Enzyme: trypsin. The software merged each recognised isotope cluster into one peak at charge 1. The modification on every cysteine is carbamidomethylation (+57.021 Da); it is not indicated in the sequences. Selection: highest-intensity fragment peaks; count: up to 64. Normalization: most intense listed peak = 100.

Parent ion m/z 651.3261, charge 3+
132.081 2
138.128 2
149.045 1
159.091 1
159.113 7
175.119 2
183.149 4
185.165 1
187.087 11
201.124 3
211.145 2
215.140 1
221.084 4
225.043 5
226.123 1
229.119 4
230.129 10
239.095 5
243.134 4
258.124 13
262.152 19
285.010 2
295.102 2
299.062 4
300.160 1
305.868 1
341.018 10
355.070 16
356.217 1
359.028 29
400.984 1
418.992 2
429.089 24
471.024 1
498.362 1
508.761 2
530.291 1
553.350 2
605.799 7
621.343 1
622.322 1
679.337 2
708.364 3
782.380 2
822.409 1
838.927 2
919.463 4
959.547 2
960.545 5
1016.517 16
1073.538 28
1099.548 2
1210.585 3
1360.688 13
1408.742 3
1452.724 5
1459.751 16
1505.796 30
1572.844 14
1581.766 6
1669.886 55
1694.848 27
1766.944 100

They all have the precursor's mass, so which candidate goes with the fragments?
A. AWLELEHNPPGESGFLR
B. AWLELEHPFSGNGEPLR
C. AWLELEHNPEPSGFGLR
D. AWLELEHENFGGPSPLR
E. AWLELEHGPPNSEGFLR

E (AWLELEHGPPNSEGFLR). Tally of matched b and y ions: 9 for A, 8 for B, 8 for C, 8 for D and 14 for E.

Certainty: 0.99
Annotation: 175.119 (y1 +R) | 621.343 (y5) | 708.364 (y6 +S) | 822.409 (y7 +N) | 919.463 (y8 +P) | 1016.517 (y9 +P) | 508.761 (y9++) | 1073.538 (y10 +G) | 1210.585 (y11 +H) | 605.799 (y11++) | 1452.724 (y13 +LE) | 1581.766 (y14 +E) | 1694.848 (y15 +L) | 258.124 (b2 +AW) | 782.380 (y14-H2O++) | 838.927 (y15-H2O++) | 230.129 (a2) | 356.217 (internal-LEL) | 159.091 (imm(W))